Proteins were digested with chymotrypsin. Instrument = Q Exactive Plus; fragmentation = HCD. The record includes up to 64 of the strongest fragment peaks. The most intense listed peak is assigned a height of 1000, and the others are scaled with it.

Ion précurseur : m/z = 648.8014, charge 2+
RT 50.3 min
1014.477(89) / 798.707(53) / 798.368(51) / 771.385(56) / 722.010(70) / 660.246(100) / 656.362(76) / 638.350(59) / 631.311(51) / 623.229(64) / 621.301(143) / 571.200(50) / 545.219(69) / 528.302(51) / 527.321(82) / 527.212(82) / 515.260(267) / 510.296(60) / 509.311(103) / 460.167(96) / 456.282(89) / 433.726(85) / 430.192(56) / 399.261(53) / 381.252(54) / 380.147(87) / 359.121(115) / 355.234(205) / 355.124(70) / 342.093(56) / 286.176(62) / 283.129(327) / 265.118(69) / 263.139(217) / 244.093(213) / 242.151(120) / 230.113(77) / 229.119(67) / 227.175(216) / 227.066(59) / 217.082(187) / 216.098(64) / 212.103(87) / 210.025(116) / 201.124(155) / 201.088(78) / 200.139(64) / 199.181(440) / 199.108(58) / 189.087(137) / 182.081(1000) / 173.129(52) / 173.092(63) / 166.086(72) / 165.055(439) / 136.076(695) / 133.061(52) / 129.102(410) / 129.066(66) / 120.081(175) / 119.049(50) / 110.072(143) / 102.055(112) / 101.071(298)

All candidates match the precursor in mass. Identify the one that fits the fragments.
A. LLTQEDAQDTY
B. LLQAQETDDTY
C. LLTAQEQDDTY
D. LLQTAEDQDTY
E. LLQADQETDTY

Answer: D (LLQTAEDQDTY).

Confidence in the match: 0.99
Peaks accounted for:
immonium Q: 101.071
immonium E: 102.055
immonium Y: 136.076
internal TA: 173.092
y1: 182.081
internal DT-CO: 189.087
a2: 199.181
internal AE: 201.088
internal QT-H2O: 212.103
internal DQ-CO: 216.098
internal DT: 217.082
b2: 227.175
internal QT: 230.113
internal LQ: 242.151
internal DQ: 244.093
y2-H2O: 265.118
y2: 283.129
b3: 355.234
internal DQD: 359.121
y3-H2O: 380.147
internal QTAE: 430.192
b4: 456.282
internal DQDT: 460.167
b5-H2O: 509.311
b5-NH3: 510.296
b5: 527.321
y5-H2O: 623.229
b6-H2O: 638.350
b6: 656.362
b7: 771.385
b9: 1014.477